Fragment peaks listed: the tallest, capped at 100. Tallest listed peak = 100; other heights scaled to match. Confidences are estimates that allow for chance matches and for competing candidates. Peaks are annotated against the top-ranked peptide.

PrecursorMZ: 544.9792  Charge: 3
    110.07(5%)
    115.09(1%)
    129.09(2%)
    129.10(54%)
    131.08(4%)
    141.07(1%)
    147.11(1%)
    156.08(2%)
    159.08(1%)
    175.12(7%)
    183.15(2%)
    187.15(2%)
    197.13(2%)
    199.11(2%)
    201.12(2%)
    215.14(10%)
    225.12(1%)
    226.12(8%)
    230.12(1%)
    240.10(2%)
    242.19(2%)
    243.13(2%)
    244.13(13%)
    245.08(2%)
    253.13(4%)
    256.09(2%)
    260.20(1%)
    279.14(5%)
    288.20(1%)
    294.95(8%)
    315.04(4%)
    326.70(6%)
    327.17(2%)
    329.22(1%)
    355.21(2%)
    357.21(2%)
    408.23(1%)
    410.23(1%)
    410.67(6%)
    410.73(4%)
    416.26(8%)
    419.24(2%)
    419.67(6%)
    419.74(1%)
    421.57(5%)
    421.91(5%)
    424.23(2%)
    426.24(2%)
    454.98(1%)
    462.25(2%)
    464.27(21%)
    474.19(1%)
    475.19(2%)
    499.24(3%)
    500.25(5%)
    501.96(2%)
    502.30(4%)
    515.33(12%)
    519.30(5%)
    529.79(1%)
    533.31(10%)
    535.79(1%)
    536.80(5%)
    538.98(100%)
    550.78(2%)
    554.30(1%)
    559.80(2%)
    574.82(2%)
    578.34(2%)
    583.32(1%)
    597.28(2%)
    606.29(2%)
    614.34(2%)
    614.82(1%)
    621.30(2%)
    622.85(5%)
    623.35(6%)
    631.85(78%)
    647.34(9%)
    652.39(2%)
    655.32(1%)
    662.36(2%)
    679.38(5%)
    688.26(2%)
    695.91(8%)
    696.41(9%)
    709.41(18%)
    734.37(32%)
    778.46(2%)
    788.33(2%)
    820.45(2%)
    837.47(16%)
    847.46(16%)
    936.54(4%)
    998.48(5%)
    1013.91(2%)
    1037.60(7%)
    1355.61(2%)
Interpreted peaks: 175.12 (y1 +R), 288.20 (y2 +L), 416.26 (y3 +Q), 515.33 (y4 +V), 652.39 (y5 +H), 326.70 (y5^2), 709.41 (y6 +G), 355.21 (y6^2), 837.47 (y7 +Q), 419.24 (y7^2), 936.54 (y8 +V), 1037.60 (y9 +T), 519.30 (y9^2), 583.32 (y10^2 +Q), 631.85 (y11^2 +P), 421.57 (y11^3), 695.91 (y12^2 +K), 464.27 (y12^3), 501.96 (y13^3 +L), 243.13 (b2 +EL), 559.80 (b10^2), 820.45 (y7-NH3), 410.73 (y7-NH3^2), 574.82 (y10-NH3^2), 622.85 (y11-H2O^2), 623.35 (y11-NH3^2), 225.12 (b2-H2O), 578.34 (b5-H2O), 679.38 (b6-H2O), 778.46 (b7-H2O), 215.14 (a2), 538.98 (prec-H2O^3), 201.12 (int TV), 226.12 (int PQ), 230.12 (int QT), 242.19 (int LK), 327.17 (int PQT), 426.24 (int PQTV), 110.07 (imm. H), 421.91 (y11^3 isotope), 696.41 (y12^2 isotope)
Suggested sequence: ELKPQTVQGHVQLR
Estimated confidence: 99%
PTMs: none
Theoretical neutral mass: 1631.9107 Da
Error: +3.1 ppm
Explained intensity: 60%
Backbone bonds with an ion: 13 of 13
Protein's organism: Homo sapiens
Precursor neutral mass: 1631.916 Da
Residues whose order the peaks leave open: none

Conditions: Sample origin: Homo sapiens. The digesting enzyme was trypsin. Precursor fragmentation: HCD.